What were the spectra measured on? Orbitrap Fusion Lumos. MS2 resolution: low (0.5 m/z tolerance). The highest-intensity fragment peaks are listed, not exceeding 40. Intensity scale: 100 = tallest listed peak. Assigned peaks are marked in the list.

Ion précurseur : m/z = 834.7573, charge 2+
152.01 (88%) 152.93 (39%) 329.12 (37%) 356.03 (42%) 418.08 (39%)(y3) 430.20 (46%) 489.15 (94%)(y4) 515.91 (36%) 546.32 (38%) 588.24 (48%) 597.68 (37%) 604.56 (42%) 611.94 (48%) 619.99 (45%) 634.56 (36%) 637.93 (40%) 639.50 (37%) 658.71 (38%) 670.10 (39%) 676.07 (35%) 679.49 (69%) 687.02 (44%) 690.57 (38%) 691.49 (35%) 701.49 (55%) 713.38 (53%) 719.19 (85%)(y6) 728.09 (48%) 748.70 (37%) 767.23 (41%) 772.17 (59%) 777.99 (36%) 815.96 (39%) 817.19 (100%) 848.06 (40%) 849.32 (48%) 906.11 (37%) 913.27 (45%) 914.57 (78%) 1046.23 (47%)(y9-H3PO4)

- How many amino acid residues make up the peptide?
  The peptide has 14 residues.

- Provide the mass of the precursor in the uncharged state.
  With 1.00728 as the proton mass, (m/z − 1.00728) × 2 = 1667.500 Da.

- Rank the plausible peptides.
  AGNS(ph)DS(ph)EEDDANER, probability 0.99

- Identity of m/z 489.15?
  m/z 489.15 = y4; the last 4 residues (ANER), charge 1+.